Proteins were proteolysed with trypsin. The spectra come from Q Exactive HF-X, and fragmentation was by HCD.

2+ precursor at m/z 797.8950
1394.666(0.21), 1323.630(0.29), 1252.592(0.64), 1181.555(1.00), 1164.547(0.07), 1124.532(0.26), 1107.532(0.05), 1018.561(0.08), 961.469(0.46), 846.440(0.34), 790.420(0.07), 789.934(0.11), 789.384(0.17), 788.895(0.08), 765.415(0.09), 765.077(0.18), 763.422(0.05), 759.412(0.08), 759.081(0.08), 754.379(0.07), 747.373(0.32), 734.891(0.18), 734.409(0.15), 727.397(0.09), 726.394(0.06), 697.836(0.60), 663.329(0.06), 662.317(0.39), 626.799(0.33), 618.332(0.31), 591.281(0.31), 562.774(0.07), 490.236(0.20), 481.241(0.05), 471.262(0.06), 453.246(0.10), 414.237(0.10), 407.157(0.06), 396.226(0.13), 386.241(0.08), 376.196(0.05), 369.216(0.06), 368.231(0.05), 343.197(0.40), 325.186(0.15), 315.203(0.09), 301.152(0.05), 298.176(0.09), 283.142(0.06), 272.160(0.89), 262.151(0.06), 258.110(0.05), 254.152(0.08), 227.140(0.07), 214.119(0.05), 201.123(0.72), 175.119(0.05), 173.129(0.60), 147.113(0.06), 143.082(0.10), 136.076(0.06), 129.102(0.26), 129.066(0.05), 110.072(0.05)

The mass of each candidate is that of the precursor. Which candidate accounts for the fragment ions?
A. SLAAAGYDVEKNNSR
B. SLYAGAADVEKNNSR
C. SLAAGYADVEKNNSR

A
The matched b and y ions number 24 for A, 13 for B and 19 for C.

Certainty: confident, 99%
Explained peaks:
mz,ion
129.066,int(AG)
136.076,imm(Y)
143.082,int(AA)
173.129,a2
175.119,y1
201.123,b2
214.119,int(AAA)
254.152,b3-H2O
262.151,y2
272.160,b3
315.203,a4
325.186,b4-H2O
343.197,b4
376.196,y3
386.241,a5
396.226,b5-H2O
407.157,int(AGYD)
414.237,b5
453.246,b6-H2O
481.241,y8 2+
490.236,y4
562.774,y9 2+
591.281,y10 2+
618.332,y5
626.799,y11 2+
662.317,y12 2+
697.836,y13 2+
747.373,y6
754.379,y14 2+
788.895,precursor-H2O 2+
789.384,precursor-NH3 2+
846.440,y7
961.469,y8
1124.532,y9
1181.555,y10
1252.592,y11
1323.630,y12
1394.666,y13